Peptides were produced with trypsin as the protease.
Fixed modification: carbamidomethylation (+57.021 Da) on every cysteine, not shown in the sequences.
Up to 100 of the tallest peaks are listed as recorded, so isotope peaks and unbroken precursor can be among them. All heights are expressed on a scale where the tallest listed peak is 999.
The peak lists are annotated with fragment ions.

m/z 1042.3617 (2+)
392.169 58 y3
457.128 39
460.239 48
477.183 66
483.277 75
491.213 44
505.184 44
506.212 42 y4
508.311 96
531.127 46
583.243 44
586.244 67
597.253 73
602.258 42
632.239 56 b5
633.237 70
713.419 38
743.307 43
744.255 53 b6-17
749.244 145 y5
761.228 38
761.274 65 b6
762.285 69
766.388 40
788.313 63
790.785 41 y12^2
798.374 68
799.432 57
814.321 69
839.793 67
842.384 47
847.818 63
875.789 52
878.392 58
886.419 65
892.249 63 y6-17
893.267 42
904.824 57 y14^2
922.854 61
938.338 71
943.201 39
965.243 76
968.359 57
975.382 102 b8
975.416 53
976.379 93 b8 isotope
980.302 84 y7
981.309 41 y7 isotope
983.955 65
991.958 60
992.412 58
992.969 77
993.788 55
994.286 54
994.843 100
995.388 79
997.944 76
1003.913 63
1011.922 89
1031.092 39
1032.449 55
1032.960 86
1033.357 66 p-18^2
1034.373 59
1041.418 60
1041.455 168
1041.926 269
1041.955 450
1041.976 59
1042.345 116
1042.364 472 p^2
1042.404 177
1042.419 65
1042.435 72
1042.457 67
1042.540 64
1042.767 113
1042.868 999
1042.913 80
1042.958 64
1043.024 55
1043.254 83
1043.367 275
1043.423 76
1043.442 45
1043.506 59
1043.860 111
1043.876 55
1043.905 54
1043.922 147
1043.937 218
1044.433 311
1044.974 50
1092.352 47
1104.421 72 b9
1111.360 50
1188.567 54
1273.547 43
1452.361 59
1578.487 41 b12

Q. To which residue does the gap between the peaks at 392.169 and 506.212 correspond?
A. Here the gap is 114.043, a match for asparagine (N) with its residue mass of 114.043.

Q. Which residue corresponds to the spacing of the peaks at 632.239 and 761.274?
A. Gap 129.035: glutamate (E), residue mass 129.043.

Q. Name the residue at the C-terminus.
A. R, that is, arginine.

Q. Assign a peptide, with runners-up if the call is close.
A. DCDLQEDVEACY[Phospho]NCGR
Conf.: confident
Not ruled out: none